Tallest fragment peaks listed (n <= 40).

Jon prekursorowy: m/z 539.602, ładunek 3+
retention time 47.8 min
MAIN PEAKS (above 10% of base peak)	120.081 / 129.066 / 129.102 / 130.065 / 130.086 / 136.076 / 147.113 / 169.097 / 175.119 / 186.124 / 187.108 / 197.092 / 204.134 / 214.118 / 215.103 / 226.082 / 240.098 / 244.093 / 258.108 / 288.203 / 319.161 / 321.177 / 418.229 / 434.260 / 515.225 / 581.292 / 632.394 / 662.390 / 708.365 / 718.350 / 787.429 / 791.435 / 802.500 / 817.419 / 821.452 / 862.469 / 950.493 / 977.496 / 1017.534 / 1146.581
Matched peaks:
| m/z | ion |
|---|---|
| 147.11 | y1 +K |
| 204.13 | y2 +G |
| 319.16 | y3 +N[+0.9840] |
| 418.23 | y4 +V |
| 581.29 | y5 +Y |
| 718.35 | y6 +H |
| 817.42 | y7 +V |
| 1017.53 | y9 +SL |
| 1146.58 | y10 +E |
| 214.12 | b2 +VN |
| 129.10 | y1-18 |
| 130.09 | y1-17 |
| 187.11 | y2-17 |
| 197.09 | b2-17 |
| 186.12 | a2 |
| 215.10 | internal VN[+0.9840] |
| 226.08 | internal NE-18 |
| 240.10 | internal EQ-18 |
| 244.09 | internal NE |
| 258.11 | internal EQ |
| 515.23 | internal HYVN[+0.9840] |
| 136.08 | imm Y |
Candidate sequences:
- VNEQESLVHYVN[+0.9840]GK: 0.99
Mods: deamidation on N12 | Bonds covered: 10 of 13 | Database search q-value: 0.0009 | Measured neutral mass: 1615.784 Da

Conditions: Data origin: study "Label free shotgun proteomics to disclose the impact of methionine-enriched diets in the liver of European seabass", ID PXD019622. The material is from Dicentrarchus labrax. Conditions of this sample: material: liver; time: 85 days of feeding. Proteolysis was carried out with trypsin. The instrument in this experiment was Q Exactive.